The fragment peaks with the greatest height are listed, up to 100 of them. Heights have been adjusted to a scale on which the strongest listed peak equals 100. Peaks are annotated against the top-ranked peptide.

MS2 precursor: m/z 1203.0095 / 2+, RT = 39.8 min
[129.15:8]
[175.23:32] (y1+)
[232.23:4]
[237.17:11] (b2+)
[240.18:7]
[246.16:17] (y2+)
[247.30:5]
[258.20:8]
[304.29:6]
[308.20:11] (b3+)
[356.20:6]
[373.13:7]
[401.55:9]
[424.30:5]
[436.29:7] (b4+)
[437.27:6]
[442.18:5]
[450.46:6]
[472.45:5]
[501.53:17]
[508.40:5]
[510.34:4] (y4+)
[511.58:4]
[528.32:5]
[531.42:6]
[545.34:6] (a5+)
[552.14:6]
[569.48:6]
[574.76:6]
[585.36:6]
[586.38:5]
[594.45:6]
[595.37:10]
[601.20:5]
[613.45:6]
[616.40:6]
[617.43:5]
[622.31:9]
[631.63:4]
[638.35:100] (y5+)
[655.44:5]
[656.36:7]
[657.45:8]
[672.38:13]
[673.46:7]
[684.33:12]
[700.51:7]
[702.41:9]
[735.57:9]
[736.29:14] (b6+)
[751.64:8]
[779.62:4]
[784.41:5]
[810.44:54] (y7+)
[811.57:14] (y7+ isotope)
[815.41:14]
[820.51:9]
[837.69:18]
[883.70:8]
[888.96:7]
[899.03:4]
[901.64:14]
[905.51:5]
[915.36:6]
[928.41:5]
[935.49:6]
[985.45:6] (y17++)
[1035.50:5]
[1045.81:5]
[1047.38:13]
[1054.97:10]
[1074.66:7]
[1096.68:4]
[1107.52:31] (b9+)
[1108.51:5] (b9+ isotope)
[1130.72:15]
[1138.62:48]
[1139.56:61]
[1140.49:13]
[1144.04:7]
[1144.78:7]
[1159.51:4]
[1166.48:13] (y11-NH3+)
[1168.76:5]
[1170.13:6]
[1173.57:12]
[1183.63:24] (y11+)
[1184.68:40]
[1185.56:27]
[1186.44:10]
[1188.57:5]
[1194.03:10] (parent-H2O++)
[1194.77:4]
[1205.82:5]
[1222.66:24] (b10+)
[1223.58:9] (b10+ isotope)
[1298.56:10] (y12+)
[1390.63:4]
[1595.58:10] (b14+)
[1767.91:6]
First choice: VHAQHYFSDDNGSDGDKTYAR with a sodium ion in place of a proton (+21.982 Da); the site is not settled
Conf.: probable

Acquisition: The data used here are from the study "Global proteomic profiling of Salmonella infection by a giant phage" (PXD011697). Experimental condition: organism: Salmonella enterica serovar Typhimurium; material: cells; medium: M9CA medium with glucose. Proteins were subjected to digestion with trypsin. Spectrometer: Orbitrap Fusion Lumos. Low-resolution MS/MS; allow 0.5 m/z on fragment masses.